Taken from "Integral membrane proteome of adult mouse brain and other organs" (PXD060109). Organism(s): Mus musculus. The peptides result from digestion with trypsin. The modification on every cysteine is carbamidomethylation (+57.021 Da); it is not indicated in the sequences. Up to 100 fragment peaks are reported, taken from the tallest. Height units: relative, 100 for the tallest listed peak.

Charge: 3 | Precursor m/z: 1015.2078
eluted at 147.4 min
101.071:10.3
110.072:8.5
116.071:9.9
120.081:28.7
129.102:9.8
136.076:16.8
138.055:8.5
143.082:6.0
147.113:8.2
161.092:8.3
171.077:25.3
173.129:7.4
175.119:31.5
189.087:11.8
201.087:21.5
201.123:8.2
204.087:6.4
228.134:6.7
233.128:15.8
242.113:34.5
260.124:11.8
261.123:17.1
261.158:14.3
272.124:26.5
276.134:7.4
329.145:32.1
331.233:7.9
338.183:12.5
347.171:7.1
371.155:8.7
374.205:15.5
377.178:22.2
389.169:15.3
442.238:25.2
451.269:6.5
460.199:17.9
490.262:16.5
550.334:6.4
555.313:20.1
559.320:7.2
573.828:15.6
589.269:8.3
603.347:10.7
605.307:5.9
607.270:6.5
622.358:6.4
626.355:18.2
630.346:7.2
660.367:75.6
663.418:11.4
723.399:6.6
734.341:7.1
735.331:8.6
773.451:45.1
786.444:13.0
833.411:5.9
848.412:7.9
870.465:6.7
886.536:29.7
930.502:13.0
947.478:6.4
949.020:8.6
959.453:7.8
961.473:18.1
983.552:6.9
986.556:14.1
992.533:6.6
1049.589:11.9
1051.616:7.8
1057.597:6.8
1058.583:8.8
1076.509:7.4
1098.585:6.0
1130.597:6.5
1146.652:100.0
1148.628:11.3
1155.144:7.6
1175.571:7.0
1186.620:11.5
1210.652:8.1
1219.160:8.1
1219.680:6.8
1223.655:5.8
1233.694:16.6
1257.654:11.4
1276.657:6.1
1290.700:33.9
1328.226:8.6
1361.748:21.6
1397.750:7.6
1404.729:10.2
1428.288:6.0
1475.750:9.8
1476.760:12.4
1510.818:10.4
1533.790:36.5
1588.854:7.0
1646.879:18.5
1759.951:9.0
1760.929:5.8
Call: STAEAFQIVLSHLLGDAGSPYLIGLISDR, near certain, 99%
Mods: none | Share of listed intensity explained: 69% | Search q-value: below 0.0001 | Protein: Protein spinster homolog 1 (Spns1, Q8R0G7) | Location: 416-444 | Protein's organism: Mus musculus | Order not shown by the fragments: S1-T2, S27-D28
Ion assignments: 101.071 -> immonium Q, 110.072 -> immonium H, 120.081 -> immonium F, 136.076 -> immonium Y, 161.092 -> a2, 171.077 -> b2-H2O, 173.129 -> int LS-CO, 175.119 -> y1, 189.087 -> b2, 201.087 -> int AE, 201.123 -> int LS, 233.128 -> int PY-CO, 242.113 -> b3-H2O, 260.124 -> b3, 261.123 -> int PY, 272.124 -> int AEA, 276.134 -> int FQ, 338.183 -> int LSH, 347.171 -> int AFQ, 371.155 -> b4-H2O, 374.205 -> int PYL, 377.178 -> y3, 389.169 -> b4, 451.269 -> int LSHL, 460.199 -> b5, 490.262 -> y4, 573.828 -> y10++, 589.269 -> b6-H2O, 603.347 -> y5, 607.270 -> b6, 660.367 -> y6, 735.331 -> b7, 773.451 -> y7, 833.411 -> b16-NH3++, 848.412 -> b8, 886.536 -> y8, 947.478 -> b9, 949.020 -> y18++, 992.533 -> y19++, 1049.589 -> y9, 1098.585 -> y21++, 1146.652 -> y10, 1155.144 -> y22++, 1210.652 -> y23-NH3++, 1219.160 -> y23++, 1233.694 -> y11, 1290.700 -> y12, 1328.226 -> y25++, 1361.748 -> y13, 1397.750 -> b13, 1428.288 -> y27++, 1476.760 -> y14, 1510.818 -> b14, 1533.790 -> y15, 1646.879 -> y16, 1759.951 -> y17